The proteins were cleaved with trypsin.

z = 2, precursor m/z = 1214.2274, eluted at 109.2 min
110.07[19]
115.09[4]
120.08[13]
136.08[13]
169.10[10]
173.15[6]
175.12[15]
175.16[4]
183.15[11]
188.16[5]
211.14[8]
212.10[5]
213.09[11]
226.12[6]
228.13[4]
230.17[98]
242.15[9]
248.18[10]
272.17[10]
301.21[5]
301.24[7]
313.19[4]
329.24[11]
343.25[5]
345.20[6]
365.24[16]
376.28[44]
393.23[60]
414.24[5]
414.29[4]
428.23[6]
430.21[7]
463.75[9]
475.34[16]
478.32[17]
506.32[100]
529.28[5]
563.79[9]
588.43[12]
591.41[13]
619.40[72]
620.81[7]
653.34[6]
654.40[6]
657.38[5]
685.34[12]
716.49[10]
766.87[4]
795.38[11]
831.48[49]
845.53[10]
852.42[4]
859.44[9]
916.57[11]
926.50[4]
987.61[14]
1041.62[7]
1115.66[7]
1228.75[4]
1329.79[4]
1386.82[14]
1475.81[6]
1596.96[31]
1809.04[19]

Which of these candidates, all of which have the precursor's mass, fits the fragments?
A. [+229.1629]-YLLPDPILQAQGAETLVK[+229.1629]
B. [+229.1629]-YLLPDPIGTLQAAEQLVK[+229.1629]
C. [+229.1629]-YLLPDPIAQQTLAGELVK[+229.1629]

Answer: B

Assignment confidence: strong
Peak labels: 506.32 (b2) | 230.17 (cleaved tag) | 619.40 (b3) | 393.23 (b1) | 831.48 (b5) | 376.28 (y1) | 1596.96 (y13) | 1809.04 (y15) | 478.32 (a2) | 365.24 (a1) | 475.34 (y2) | 1386.82 (y11) | 987.61 (y7) | 136.08 (immonium Y) | 591.41 (a3) | 588.43 (y3) | 183.15 (int LP-CO) | 916.57 (y6) | 213.09 (int PD) | 716.49 (y4) | 845.53 (y5) | 242.15 (int LQ) | 211.14 (int LP) | 1041.62 (b7) | 1115.66 (y8) | 414.24 (int TLQA) | 1228.75 (y9) | 1329.79 (y10) | 313.19 (int LQA)